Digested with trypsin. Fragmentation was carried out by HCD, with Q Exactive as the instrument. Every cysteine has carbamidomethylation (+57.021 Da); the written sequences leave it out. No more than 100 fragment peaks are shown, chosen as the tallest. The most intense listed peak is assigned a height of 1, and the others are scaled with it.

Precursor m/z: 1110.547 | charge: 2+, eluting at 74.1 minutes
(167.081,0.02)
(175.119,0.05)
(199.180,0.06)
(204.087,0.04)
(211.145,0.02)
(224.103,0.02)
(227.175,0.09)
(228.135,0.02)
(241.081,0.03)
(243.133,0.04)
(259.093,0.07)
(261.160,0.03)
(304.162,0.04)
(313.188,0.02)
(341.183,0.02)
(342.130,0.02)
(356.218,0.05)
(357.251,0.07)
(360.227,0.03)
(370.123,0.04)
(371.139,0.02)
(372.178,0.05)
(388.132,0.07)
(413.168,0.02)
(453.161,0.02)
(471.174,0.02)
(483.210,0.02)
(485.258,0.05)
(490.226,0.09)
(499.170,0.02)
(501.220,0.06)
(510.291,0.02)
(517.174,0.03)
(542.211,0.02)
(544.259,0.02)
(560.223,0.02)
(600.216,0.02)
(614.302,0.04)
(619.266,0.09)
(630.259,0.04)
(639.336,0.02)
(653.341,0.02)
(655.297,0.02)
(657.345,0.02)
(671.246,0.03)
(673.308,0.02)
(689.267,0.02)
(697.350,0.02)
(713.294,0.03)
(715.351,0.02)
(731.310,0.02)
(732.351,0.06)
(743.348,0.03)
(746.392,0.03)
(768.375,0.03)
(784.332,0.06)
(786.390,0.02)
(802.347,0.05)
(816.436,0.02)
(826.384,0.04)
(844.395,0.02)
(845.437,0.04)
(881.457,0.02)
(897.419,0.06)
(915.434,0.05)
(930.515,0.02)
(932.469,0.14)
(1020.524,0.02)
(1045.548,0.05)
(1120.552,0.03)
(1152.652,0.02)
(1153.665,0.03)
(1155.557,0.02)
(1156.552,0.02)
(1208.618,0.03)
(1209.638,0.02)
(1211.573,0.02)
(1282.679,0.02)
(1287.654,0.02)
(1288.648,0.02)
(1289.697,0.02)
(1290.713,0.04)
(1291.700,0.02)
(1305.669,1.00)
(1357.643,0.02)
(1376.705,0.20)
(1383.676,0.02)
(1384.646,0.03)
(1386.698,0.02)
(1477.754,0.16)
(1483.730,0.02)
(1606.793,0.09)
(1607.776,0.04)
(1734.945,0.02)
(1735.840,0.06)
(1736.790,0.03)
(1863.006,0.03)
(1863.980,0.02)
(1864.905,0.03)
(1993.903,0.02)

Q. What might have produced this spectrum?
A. ILEEEETAPYLSLIEGEER, very strong

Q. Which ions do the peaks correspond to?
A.
| m/z | ion |
|---|---|
| 1305.669 | y11 |
| 1376.705 | y12 |
| 1477.754 | y13 |
| 932.469 | y8 |
| 490.226 | y4 |
| 619.266 | y5 |
| 1606.793 | y14 |
| 227.175 | b2 |
| 259.093 | int(EE) |
| 388.132 | int(EEE) |
| 897.419 | b8-18 |
| 1735.840 | y15 |
| 199.180 | a2 |
| 501.220 | int(LEEE) |
| 732.351 | y6 |
| 1045.548 | y9 |
| 372.178 | int(LEE) |
| 915.434 | b8 |
| 175.119 | y1 |
| 356.218 | b3 |
| 485.258 | b4 |
| 304.162 | y2 |
| 845.437 | y7 |
| 243.133 | int(LE) |
| 370.123 | int(EEE-18) |
| 826.384 | b7-18 |
| 614.302 | b5 |
| 1208.618 | y10 |
| 241.081 | int(EE-18) |
| 743.348 | b6 |
| 517.174 | int(EEEE) |
| 1288.648 | y11-18 iso1 |
| 844.395 | b7 |
| 653.341 | y11(2+) |
| 1357.643 | b12-18 |
| 1287.654 | y11-18 |
| 715.351 | a6 |

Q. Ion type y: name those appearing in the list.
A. y1, y2, y4, y5, y6, y7, y8, y9, y10, y11, y12, y13, y14 and y15.

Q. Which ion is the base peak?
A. m/z 1305.669 = y11; the last 11 residues (PYLSLIEGEER), charge 1+.